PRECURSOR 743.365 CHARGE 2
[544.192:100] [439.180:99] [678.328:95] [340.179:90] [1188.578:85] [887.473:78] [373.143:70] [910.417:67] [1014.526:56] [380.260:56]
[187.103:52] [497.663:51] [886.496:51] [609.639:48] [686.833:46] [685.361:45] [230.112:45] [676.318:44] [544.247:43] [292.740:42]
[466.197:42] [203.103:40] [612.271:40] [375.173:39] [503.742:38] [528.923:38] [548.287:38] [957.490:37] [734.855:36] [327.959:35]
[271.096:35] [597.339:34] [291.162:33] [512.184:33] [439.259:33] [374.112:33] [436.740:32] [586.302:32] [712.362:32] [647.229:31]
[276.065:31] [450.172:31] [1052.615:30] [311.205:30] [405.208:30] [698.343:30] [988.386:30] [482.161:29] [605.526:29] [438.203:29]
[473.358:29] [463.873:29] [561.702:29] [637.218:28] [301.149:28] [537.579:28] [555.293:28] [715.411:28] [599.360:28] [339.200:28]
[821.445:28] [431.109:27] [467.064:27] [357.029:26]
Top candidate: QEDVGAPLEQSGQK
P(correct): 90%
Chemical formula: C61H100N18O25; Intensity explained: 12%; Bonds covered: 4 of 13
Peak assignments: 230.112 -> a2, 373.143 -> b3, 548.287 -> y11-H2O^2, 676.318 -> y6, 734.855 -> parent-NH3^2, 957.490 -> y9, 1014.526 -> y10

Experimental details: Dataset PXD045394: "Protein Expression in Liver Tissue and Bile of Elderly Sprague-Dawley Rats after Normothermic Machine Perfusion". The sample analysed here came from Rattus norvegicus. Sample details: strain: Sprague-Dawley; material: liver tissue. Digestion of the proteins employed trypsin. Measurements were performed with impact II as the instrument.